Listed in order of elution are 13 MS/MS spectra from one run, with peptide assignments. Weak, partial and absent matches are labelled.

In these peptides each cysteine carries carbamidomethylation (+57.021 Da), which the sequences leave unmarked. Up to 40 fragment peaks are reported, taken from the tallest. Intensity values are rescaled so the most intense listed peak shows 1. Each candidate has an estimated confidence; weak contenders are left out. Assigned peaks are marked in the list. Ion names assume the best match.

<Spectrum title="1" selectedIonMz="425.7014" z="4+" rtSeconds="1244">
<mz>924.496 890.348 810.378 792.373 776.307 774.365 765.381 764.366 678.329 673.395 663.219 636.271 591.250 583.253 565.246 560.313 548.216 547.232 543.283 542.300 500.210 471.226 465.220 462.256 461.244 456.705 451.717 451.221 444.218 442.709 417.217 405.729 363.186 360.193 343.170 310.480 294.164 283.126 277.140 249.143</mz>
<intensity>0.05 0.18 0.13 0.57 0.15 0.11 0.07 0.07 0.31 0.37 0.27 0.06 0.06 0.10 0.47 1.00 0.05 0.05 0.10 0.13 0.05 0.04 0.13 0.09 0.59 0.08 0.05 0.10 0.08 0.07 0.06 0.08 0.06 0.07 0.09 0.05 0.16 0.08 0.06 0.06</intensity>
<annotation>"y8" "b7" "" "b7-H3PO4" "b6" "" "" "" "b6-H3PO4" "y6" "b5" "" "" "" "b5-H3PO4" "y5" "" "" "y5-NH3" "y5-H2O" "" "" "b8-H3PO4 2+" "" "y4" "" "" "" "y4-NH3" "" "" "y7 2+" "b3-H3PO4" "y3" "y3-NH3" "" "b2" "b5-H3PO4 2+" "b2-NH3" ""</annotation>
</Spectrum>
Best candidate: RHS(ph)SDINHLVTQGR
Probability: 80%
Alternatives: RHSS(ph)DINHLVTQGR 20%
Localization is not certain.

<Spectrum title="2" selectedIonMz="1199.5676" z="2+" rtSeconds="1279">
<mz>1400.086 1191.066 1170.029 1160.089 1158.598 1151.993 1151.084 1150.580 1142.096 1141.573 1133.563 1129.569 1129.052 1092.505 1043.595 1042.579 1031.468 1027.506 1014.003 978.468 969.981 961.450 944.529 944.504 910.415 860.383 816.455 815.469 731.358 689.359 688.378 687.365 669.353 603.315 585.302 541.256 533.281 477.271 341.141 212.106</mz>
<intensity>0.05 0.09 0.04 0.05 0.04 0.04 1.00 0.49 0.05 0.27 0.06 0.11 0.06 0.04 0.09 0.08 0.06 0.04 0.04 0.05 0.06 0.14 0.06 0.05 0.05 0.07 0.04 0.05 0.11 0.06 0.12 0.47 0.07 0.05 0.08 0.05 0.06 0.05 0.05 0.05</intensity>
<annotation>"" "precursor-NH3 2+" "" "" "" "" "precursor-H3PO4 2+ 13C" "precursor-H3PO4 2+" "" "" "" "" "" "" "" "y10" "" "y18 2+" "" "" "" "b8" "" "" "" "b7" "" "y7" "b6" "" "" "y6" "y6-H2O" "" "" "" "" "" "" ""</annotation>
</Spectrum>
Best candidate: KESKEEETS(ph)IDVAGKPNEVTK
Probability: 90%

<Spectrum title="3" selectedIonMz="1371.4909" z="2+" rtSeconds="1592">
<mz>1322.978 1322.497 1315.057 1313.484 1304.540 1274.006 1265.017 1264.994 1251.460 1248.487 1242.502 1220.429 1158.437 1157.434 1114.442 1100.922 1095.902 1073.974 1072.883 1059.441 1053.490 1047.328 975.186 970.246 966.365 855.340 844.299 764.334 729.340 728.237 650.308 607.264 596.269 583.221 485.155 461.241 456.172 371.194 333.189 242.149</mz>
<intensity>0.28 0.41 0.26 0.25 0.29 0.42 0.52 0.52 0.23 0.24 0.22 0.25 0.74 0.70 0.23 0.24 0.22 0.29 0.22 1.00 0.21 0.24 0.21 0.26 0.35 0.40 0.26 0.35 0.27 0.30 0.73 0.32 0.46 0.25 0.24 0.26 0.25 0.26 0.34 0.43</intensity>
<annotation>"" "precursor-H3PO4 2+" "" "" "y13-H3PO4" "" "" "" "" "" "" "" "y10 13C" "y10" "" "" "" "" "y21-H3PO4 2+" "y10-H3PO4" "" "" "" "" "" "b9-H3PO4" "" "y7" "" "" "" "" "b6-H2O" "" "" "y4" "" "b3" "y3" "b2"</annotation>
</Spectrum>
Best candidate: LQEEGGGS(ph)DEEETGSPS(ph)EDGMQSAR
Probability: 45%
Alternatives: LQEEGGGSDEEETGS(ph)PS(ph)EDGMQSAR 30%; LQEEGGGSDEEET(ph)GSPS(ph)EDGMQSAR 10%
Localization is not certain.

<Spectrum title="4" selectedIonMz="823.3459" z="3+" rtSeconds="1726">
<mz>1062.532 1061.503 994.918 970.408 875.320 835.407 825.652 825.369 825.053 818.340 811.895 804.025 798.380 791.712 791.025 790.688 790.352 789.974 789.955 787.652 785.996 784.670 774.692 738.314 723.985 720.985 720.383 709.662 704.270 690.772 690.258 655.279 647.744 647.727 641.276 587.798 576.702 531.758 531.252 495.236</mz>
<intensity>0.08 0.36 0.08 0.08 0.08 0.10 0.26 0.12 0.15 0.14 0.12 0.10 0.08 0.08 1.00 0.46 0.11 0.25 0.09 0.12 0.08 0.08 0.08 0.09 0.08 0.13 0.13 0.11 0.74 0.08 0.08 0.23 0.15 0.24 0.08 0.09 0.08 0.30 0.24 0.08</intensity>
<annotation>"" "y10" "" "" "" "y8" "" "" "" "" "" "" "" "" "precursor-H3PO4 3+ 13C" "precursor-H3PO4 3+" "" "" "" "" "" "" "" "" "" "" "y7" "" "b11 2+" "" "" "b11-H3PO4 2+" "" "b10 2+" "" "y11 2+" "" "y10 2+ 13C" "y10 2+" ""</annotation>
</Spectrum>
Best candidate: LS(ph)GRSCS(ph)EEKIPEDGSLNTTK
Probability: 20%
Alternatives: LS(ph)GRS(ph)CSEEKIPEDGSLNTTK 20%; LSGRS(ph)CS(ph)EEKIPEDGSLNTTK 15%
Localization is not certain.

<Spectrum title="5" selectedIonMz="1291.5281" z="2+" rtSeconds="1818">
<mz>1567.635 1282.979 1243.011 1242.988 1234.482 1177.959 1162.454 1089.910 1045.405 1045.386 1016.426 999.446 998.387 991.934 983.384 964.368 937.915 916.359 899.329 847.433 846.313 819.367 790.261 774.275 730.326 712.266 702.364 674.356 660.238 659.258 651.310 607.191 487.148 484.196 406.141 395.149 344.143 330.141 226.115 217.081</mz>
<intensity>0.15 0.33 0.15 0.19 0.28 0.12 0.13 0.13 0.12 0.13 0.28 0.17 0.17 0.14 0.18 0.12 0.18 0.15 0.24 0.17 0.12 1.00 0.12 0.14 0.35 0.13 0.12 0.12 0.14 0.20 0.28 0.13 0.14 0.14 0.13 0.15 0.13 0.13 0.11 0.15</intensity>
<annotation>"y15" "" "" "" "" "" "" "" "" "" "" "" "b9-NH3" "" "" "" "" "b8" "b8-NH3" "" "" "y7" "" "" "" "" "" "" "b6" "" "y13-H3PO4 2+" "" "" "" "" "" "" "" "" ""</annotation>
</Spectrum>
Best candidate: QENCGAQQVPAGPGTST(ph)PPSS(ph)PVR
Probability: 20%
Alternatives: QENCGAQQVPAGPGTS(ph)TPPSS(ph)PVR 10%; QENCGAQQVPAGPGT(ph)STPPSS(ph)PVR 10%; QENCGAQQVPAGPGTST(ph)PPS(ph)SPVR 5%
Localization is not certain.

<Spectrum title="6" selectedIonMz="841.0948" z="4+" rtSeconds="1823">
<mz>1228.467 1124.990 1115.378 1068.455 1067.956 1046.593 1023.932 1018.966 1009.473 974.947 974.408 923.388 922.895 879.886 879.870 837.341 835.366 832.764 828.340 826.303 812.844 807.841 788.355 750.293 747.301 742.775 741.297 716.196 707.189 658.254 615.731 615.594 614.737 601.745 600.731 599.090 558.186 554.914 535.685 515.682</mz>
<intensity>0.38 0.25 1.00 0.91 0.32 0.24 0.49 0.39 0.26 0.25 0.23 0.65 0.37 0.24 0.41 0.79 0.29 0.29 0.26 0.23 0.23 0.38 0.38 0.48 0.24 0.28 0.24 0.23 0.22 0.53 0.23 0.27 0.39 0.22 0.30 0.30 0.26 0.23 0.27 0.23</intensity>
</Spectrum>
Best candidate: unassigned

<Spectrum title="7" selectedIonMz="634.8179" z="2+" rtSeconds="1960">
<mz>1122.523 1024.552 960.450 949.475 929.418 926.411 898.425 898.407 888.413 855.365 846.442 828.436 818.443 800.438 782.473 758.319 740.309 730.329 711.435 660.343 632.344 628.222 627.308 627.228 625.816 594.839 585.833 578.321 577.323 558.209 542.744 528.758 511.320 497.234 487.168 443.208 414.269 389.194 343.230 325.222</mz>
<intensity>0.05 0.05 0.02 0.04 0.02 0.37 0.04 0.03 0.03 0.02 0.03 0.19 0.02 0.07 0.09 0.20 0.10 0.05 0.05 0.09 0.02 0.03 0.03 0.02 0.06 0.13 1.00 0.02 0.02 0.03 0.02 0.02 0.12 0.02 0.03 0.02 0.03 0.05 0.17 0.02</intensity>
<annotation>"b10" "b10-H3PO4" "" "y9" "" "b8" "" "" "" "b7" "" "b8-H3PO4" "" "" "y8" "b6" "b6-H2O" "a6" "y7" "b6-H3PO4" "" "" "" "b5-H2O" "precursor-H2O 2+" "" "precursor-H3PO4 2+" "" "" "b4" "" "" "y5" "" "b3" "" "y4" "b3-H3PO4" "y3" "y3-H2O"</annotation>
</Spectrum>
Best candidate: RYS(ph)ASLPAPVK
Probability: 99%

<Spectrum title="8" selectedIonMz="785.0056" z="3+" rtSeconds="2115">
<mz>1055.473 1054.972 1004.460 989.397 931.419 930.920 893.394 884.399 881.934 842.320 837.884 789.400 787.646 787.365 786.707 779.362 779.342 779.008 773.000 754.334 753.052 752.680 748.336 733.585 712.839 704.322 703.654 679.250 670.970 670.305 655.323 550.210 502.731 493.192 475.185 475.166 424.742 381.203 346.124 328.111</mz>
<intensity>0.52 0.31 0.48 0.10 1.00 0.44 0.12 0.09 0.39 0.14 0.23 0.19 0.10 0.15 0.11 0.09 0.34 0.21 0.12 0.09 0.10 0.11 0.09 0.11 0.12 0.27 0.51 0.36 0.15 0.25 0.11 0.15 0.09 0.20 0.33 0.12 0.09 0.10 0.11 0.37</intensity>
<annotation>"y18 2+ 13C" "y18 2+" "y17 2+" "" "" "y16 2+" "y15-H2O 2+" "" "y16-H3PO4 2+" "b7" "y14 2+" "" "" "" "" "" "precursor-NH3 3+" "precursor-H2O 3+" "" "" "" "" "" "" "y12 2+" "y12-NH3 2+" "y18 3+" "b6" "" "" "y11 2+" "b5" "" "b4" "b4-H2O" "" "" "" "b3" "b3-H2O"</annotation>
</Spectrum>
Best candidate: DETFGEYSDS(ph)DEKPLKGSLR
Probability: 50%
Alternatives: DETFGEYSDSDEKPLKGS(ph)LR 40%
Localization is not certain.

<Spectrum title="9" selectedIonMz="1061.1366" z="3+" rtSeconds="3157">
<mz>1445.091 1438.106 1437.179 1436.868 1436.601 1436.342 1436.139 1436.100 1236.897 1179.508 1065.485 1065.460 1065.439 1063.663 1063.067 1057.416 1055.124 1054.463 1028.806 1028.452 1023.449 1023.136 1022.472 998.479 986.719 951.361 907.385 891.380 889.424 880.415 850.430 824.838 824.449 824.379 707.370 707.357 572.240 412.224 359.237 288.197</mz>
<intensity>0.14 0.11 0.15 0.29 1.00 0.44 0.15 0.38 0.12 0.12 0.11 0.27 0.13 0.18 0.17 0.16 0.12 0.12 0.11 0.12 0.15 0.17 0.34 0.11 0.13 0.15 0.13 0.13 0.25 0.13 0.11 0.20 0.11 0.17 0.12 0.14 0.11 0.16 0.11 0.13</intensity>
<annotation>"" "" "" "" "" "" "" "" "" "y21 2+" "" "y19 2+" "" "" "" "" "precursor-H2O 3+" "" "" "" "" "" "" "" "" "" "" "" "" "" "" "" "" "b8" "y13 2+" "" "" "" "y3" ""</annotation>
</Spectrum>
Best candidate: (pyro)-QEKPSSPSPMPSST(ph)PS(ph)PSLNLGNTEEAIR
Probability: 20%
Alternatives: (pyro)-QEKPSSPSPMPSS(ph)TPS(ph)PSLNLGNTEEAIR 10%; (pyro)-QEKPSSPSPMPS(ph)STPS(ph)PSLNLGNTEEAIR 5%; (pyro)-QEKPSSPSPMPSS(ph)T(ph)PSPSLNLGNTEEAIR 5%
Localization is not certain.

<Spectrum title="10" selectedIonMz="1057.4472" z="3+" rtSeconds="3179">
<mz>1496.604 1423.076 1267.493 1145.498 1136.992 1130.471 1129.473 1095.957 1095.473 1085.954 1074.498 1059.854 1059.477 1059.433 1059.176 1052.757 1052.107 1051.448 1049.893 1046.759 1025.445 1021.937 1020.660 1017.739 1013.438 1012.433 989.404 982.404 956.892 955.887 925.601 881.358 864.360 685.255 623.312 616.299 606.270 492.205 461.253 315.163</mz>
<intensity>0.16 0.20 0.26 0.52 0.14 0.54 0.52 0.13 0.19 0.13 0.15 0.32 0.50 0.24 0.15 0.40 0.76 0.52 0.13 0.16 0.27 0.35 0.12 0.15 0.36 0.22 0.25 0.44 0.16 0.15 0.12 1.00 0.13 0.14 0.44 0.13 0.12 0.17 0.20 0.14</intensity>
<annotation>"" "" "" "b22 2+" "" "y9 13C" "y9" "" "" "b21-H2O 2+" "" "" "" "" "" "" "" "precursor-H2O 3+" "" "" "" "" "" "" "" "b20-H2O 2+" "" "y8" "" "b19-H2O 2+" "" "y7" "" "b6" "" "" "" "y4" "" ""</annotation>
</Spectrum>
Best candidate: S(ph)PVSFSPTDHSLSTSSGSSIFTPEYDDSR
Probability: 30%
Alternatives: SPVSFS(ph)PTDHSLSTSSGSSIFTPEYDDSR 15%; SPVS(ph)FSPTDHSLSTSSGSSIFTPEYDDSR 5%
Localization is not certain.

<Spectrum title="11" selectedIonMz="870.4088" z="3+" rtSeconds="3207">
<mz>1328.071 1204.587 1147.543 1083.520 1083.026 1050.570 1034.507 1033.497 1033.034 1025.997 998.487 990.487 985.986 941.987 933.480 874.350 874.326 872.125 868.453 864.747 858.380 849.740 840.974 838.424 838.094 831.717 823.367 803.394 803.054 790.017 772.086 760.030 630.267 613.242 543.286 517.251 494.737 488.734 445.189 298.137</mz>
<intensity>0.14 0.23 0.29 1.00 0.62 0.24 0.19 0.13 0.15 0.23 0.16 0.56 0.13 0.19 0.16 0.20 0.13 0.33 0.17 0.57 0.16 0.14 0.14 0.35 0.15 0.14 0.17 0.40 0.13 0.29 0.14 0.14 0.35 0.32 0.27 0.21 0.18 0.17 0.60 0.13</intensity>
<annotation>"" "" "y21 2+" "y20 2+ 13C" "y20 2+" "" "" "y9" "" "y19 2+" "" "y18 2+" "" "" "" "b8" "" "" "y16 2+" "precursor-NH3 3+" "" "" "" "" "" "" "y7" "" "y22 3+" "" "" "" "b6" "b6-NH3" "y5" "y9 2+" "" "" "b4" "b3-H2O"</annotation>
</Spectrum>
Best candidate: SDIENADESSSSILKPLIS(ph)PAAER
Probability: 90%

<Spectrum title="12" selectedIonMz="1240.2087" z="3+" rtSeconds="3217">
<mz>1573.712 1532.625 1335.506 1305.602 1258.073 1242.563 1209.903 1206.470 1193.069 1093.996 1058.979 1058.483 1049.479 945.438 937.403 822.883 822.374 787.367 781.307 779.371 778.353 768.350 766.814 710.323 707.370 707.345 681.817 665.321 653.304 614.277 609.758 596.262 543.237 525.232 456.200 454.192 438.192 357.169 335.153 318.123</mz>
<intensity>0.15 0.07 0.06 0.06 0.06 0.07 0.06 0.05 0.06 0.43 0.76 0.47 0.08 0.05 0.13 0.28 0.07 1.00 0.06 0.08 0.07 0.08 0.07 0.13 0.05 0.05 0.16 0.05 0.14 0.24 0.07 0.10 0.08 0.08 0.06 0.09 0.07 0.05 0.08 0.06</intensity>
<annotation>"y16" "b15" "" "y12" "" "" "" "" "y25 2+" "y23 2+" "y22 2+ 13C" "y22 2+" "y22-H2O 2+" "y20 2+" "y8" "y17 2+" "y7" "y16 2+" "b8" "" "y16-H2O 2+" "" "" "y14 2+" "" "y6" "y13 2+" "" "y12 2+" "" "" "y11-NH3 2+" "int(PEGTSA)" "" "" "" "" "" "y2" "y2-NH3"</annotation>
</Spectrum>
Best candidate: LAS(ph)PSGSTSS(ph)GLEVVAPEGTSAPGGGPGTLDDSATICR
Probability: 25%
Alternatives: LAS(ph)PSGSTS(ph)SGLEVVAPEGTSAPGGGPGTLDDSATICR 15%; LAS(ph)PSGS(ph)TSSGLEVVAPEGTSAPGGGPGTLDDSATICR 5%; LASPS(ph)GSTSS(ph)GLEVVAPEGTSAPGGGPGTLDDSATICR 5%
Localization is not certain.

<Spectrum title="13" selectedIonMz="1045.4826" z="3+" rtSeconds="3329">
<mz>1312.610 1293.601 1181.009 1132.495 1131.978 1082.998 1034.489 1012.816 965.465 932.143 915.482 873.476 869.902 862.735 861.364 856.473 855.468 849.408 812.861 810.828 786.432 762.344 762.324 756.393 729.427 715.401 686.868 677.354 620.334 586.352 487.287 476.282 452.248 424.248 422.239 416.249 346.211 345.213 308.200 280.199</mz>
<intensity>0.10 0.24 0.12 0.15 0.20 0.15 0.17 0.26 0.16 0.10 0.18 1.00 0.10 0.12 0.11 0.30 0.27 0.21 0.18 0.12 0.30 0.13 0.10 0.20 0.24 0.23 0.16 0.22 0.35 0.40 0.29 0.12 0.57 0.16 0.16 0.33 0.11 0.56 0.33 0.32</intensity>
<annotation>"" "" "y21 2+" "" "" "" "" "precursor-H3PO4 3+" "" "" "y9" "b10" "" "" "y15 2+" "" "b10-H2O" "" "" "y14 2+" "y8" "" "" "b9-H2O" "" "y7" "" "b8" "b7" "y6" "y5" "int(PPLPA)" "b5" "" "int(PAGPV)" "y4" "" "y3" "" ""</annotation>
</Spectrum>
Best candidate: GSPPLPAGPVPSQDITLS(ph)S(ph)EEEAEVAAPTK
Probability: 50%
Alternatives: GSPPLPAGPVPSQDIT(ph)LSS(ph)EEEAEVAAPTK 15%; GSPPLPAGPVPSQDIT(ph)LS(ph)SEEEAEVAAPTK 10%; GSPPLPAGPVPS(ph)QDITLS(ph)SEEEAEVAAPTK 5%
Localization is not certain.

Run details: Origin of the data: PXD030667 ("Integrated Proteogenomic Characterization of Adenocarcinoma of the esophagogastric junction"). Biological source: Homo sapiens. Proteins were cut into peptides with trypsin. Instrument | autoflex.